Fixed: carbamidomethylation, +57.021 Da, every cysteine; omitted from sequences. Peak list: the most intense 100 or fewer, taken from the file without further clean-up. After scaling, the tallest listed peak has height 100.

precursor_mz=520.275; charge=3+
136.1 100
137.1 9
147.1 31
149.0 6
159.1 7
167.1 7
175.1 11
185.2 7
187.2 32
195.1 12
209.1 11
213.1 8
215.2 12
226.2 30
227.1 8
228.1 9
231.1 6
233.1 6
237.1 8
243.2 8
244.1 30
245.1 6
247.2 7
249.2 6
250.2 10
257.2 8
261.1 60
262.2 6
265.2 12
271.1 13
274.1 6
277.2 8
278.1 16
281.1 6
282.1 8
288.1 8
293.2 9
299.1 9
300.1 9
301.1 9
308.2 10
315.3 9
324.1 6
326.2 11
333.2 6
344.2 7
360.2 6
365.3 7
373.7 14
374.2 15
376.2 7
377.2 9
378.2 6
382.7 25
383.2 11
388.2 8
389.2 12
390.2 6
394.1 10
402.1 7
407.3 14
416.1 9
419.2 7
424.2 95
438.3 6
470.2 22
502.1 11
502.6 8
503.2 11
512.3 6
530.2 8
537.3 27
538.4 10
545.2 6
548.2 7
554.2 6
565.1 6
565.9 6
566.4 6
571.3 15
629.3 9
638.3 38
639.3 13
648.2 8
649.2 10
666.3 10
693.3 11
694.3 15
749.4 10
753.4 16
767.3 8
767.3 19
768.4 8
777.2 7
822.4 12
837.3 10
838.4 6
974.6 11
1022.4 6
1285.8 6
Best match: VKKDGTYETIYNK
How sure: near certain
Other candidates: none in contention
Elemental formula: C70H111N17O23
Backbone bonds with an ion: 8 of 12
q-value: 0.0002
Precursor neutral mass: 1557.803 Da
Order taken from the database: V1-K2, K3-T6
Explained peaks: 136.1 imm(Y) | 147.1 y1 | 228.1 b2 | 243.2 y2-H2O | 244.1 y2-NH3 | 261.1 y2 | 265.2 b5++ or b7+++ | 315.3 b6++ | 424.2 y3 | 537.3 y4 | 538.4 y4 13C | 629.3 b6 | 638.3 y5 | 639.3 y5 13C | 666.3 y11++ | 767.3 y6 | 768.4 y6 13C | 1022.4 b9

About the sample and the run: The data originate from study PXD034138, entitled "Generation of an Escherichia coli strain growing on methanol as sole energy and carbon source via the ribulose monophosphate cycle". The material is from Escherichia coli. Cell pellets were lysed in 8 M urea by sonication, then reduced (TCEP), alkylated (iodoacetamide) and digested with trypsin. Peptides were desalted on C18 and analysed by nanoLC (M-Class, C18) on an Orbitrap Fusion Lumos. Experimental condition: material: cells. The digest was prepared with trypsin. The mass spectrometer was Orbitrap Fusion Lumos. Fragment masses are of low resolution, good to about 0.5 m/z.